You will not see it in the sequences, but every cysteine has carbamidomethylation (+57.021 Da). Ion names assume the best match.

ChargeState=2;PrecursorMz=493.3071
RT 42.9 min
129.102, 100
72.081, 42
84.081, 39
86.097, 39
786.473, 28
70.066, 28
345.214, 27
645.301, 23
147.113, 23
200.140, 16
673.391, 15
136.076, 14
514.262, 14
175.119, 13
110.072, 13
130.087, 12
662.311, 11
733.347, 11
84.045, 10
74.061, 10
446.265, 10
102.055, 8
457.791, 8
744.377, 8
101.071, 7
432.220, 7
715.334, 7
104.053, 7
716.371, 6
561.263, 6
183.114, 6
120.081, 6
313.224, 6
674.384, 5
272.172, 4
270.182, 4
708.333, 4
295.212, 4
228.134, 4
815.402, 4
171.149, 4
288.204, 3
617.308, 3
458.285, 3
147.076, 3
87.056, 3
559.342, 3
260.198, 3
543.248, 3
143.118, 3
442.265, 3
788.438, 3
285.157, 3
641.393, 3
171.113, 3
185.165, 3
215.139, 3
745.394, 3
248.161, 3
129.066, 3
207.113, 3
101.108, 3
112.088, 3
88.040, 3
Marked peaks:
mz,ion
147.11,y1 +K
248.16,y2 +T
345.21,y3 +P
446.27,y4 +T
559.34,y5 +I
673.39,y6 +N
786.47,y7 +L
457.79,y8++ +K
200.14,b2 +AK
313.22,b3 +L
641.39,b6 +NIT
129.10,y1-H2O
130.09,y1-NH3
183.11,b2-NH3
295.21,b3-H2O
442.27,internal-LNIT
70.07,imm P
74.06,imm T
84.08,imm K-NH3
86.10,imm L/I
87.06,imm N
101.11,imm K
Assignment: AKLNITPTK
Estimated probability: 99%
Modifications: none | Chemical formula: C44H80N12O13 | Precursor mass error: +2.9 ppm | Intensity explained: 57% | Cleavages seen: 8 of 8 | Source protein: Transcription elongation factor SPT6 (SUPT6H, Q7KZ85) | Protein positions: 614-622

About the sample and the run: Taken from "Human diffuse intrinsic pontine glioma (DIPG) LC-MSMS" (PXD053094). Taxonomy: Homo sapiens. The sample: material: anti-Flag immunoprecipitate from whole-cell lysate; extract: Flag affinity pull-down, SDS-PAGE gel bands. The peptides result from digestion with trypsin. MS instrument: Q Exactive HF | fragmentation: HCD.